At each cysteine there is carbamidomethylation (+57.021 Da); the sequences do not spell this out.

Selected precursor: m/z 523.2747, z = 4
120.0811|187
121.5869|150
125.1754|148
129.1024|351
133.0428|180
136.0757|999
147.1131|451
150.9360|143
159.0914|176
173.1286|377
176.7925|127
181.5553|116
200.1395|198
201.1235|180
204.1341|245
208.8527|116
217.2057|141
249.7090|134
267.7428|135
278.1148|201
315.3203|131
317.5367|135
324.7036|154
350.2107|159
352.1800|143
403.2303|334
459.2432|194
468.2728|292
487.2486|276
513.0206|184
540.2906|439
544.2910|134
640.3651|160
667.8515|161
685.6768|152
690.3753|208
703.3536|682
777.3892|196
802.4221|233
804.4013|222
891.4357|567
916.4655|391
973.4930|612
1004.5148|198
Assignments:
- y1, 147.1131
- y2, 204.1341
- y4, 403.2303
- y5, 540.2906
- y6, 703.3536
- y6²⁺, 352.1800
- y7, 802.4221
- y8, 916.4655
- y9, 973.4930
- y9²⁺, 487.2486
- b2, 201.1235
- b9, 1004.5148
- y1-H2O, 129.1024
- a2, 173.1286
- int(YN), 278.1148
- immonium Y, 136.0757
Shortlist:
1. LSEGRALYNLGNVYHAQGK (confident)
PTMs: none
Calculated mass: 2089.0705 Da
Error: -0.4 ppm
Bond coverage: 10 of 18
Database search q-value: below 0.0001
Protein: G-protein-signaling modulator 2 (LOC113504072, A0A7E5WP89)
Location: 138-156
Observed mass: 2089.070 Da
Residues the ladder does not order: L1-S2, E3-N9, A16-Q17

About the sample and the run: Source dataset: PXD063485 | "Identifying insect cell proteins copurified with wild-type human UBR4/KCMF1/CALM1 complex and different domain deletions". Sample organism: Trichoplusia ni. Experimental condition: strain: High Five cells; material: purified recombinant human UBR4/KCMF1/CALM1 complex with copurified insect proteins; extract: HisTrap affinity and size-exclusion purification. Proteins were subjected to digestion with trypsin. Fragmentation: HCD; instrument: Orbitrap Exploris 480.